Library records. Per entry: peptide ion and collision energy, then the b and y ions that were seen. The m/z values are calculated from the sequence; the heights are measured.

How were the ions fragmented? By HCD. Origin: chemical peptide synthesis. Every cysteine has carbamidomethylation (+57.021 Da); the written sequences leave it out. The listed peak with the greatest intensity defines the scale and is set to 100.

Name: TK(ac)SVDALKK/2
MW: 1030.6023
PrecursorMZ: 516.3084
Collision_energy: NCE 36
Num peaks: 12
147.113 17 y1
272.160 39 b2
275.208 30 y2
359.193 13 b3
388.292 8 y3
458.261 8 b4
459.329 17 y4
465.785 14 y8(2+)
574.356 16 y5
673.424 17 y6
760.456 100 y7
930.562 7 y8

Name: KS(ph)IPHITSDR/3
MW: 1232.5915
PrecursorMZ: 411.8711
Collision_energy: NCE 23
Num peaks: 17
175.119 12 y1
296.101 2 b2
296.158 13 y5(2+)
322.152 49 b5(2+)
364.688 11 y6(2+)
377.178 17 y3
378.694 15 b6(2+)
413.214 34 y7(2+)
429.218 3 b7(2+)
469.756 8 y8(2+)
478.226 100 y4
530.247 4 b9(2+)
553.255 9 y9(2+)
591.310 46 y5
643.296 14 b5
728.369 3 y6
825.421 2 y7

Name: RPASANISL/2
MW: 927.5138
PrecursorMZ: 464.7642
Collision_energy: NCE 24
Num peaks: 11
132.102 21 y1
219.134 76 y2
299.159 8 b6(2+)
332.218 3 y3
355.701 30 b7(2+)
399.217 52 b8(2+)
412.230 1 b4
483.267 4 b5
597.310 71 b6
710.394 100 b7
797.426 30 b8